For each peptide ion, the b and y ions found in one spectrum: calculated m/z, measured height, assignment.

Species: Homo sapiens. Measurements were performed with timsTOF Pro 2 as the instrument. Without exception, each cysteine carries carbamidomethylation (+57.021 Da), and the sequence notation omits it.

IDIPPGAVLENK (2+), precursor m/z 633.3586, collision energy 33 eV
Mz:229.118 relInt:76 assignment:b2
Mz:342.202 relInt:42 assignment:b3
Mz:390.198 relInt:16 assignment:y3
Mz:439.255 relInt:39 assignment:b4
Mz:503.282 relInt:31 assignment:y4
Mz:602.351 relInt:23 assignment:y5
Mz:664.366 relInt:28 assignment:b7
Mz:673.388 relInt:12 assignment:y6
Mz:730.409 relInt:23 assignment:y7
Mz:763.435 relInt:14 assignment:b8
Mz:827.462 relInt:100 assignment:y8
Mz:924.515 relInt:99 assignment:y9
Mz:1037.599 relInt:38 assignment:y10
Mz:1152.626 relInt:29 assignment:y11

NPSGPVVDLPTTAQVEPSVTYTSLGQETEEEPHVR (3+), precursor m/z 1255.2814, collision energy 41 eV
Mz:637.342 relInt:62 assignment:y5
Mz:651.346 relInt:53 assignment:b7
Mz:766.373 relInt:33 assignment:b8
Mz:766.384 relInt:14 assignment:y6
Mz:879.457 relInt:77 assignment:b9
Mz:938.440 relInt:100 assignment:y16(2+)
Mz:1080.016 relInt:50 assignment:y19(2+)
Mz:1125.517 relInt:58 assignment:y9
Mz:1423.681 relInt:65 assignment:y12
Mz:1443.194 relInt:28 assignment:y26(2+)

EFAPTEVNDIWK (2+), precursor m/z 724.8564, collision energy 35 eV
Mz:277.118 relInt:35 assignment:b2
Mz:333.192 relInt:49 assignment:y2
Mz:348.155 relInt:48 assignment:b3
Mz:446.276 relInt:29 assignment:y3
Mz:561.303 relInt:37 assignment:y4
Mz:675.298 relInt:33 assignment:b6
Mz:675.346 relInt:52 assignment:y5
Mz:774.367 relInt:46 assignment:b7
Mz:774.414 relInt:51 assignment:y6
Mz:888.410 relInt:60 assignment:b8
Mz:903.457 relInt:14 assignment:y7
Mz:1004.505 relInt:14 assignment:y8
Mz:1101.557 relInt:100 assignment:y9
Mz:1172.595 relInt:48 assignment:y10

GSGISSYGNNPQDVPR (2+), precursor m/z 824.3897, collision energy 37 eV
Mz:272.172 relInt:31 assignment:y2
Mz:371.240 relInt:93 assignment:y3
Mz:489.230 relInt:74 assignment:b6
Mz:614.326 relInt:100 assignment:y5
Mz:652.294 relInt:74 assignment:b7
Mz:709.315 relInt:68 assignment:b8
Mz:711.378 relInt:76 assignment:y6
Mz:823.358 relInt:41 assignment:b9
Mz:825.421 relInt:52 assignment:y7
Mz:937.401 relInt:27 assignment:b10
Mz:939.464 relInt:34 assignment:y8
Mz:996.486 relInt:75 assignment:y9
Mz:1159.549 relInt:55 assignment:y10
Mz:1162.512 relInt:66 assignment:b12
Mz:1277.539 relInt:30 assignment:b13
Mz:1333.613 relInt:67 assignment:y12
Mz:1376.608 relInt:15 assignment:b14

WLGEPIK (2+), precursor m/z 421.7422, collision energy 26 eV
Mz:260.197 relInt:11 assignment:y2
Mz:300.171 relInt:32 assignment:b2
Mz:357.192 relInt:8 assignment:b3
Mz:357.250 relInt:25 assignment:y3
Mz:486.235 relInt:13 assignment:b4
Mz:486.292 relInt:23 assignment:y4
Mz:543.314 relInt:90 assignment:y5
Mz:583.287 relInt:20 assignment:b5
Mz:656.398 relInt:100 assignment:y6
Mz:696.372 relInt:14 assignment:b6

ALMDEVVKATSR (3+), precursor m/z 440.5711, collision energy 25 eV
Mz:281.669 relInt:29 assignment:y5(2+)
Mz:363.199 relInt:24 assignment:y3
Mz:380.737 relInt:41 assignment:y7(2+)
Mz:431.196 relInt:23 assignment:b4
Mz:434.236 relInt:18 assignment:y4
Mz:445.259 relInt:27 assignment:y8(2+)
Mz:479.257 relInt:17 assignment:b9(2+)
Mz:502.772 relInt:45 assignment:y9(2+)
Mz:562.331 relInt:43 assignment:y5
Mz:568.292 relInt:100 assignment:y10(2+)
Mz:573.297 relInt:18 assignment:b11(2+)
Mz:624.834 relInt:49 assignment:y11(2+)
Mz:661.399 relInt:52 assignment:y6
Mz:760.468 relInt:45 assignment:y7
Mz:889.510 relInt:4 assignment:y8
Mz:1004.537 relInt:9 assignment:y9

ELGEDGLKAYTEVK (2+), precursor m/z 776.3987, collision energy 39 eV
Mz:476.271 relInt:95 assignment:y4
Mz:544.225 relInt:78 assignment:b5
Mz:601.246 relInt:68 assignment:b6
Mz:838.467 relInt:100 assignment:y7
Mz:951.551 relInt:41 assignment:y8
Mz:1008.572 relInt:70 assignment:y9
Mz:1076.526 relInt:70 assignment:b10
Mz:1177.573 relInt:61 assignment:b11
Mz:1309.663 relInt:77 assignment:y12

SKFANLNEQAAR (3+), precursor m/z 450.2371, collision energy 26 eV
Mz:216.134 relInt:55 assignment:b2
Mz:246.156 relInt:38 assignment:y2
Mz:317.193 relInt:25 assignment:y3
Mz:363.203 relInt:57 assignment:b3
Mz:401.214 relInt:32 assignment:y7(2+)
Mz:434.240 relInt:33 assignment:b4
Mz:445.252 relInt:75 assignment:y4
Mz:458.236 relInt:24 assignment:y8(2+)
Mz:548.283 relInt:21 assignment:b5
Mz:574.294 relInt:63 assignment:y5
Mz:661.367 relInt:40 assignment:b6
Mz:688.337 relInt:100 assignment:y6
Mz:775.410 relInt:10 assignment:b7
Mz:801.421 relInt:15 assignment:y7
Mz:904.452 relInt:34 assignment:b8
Mz:915.464 relInt:23 assignment:y8
Mz:986.501 relInt:38 assignment:y9

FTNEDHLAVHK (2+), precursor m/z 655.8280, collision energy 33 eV
Mz:284.172 relInt:15 assignment:y2
Mz:363.166 relInt:14 assignment:b3
Mz:383.240 relInt:75 assignment:y3
Mz:454.277 relInt:31 assignment:y4
Mz:492.209 relInt:74 assignment:b4
Mz:567.361 relInt:85 assignment:y5
Mz:607.236 relInt:67 assignment:b5
Mz:704.420 relInt:94 assignment:y6
Mz:744.295 relInt:78 assignment:b6
Mz:819.447 relInt:100 assignment:y7
Mz:857.379 relInt:35 assignment:b7
Mz:928.416 relInt:38 assignment:b8
Mz:948.490 relInt:64 assignment:y8
Mz:1027.484 relInt:91 assignment:b9
Mz:1062.533 relInt:72 assignment:y9
Mz:1163.580 relInt:14 assignment:y10

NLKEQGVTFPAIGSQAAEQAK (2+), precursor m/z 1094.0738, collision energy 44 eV
Mz:613.330 relInt:88 assignment:b5
Mz:670.352 relInt:100 assignment:b6
Mz:769.420 relInt:100 assignment:b7
Mz:889.437 relInt:41 assignment:y9
Mz:1002.521 relInt:47 assignment:y10
Mz:1017.536 relInt:25 assignment:b9
Mz:1073.559 relInt:78 assignment:y11
Mz:1170.611 relInt:49 assignment:y12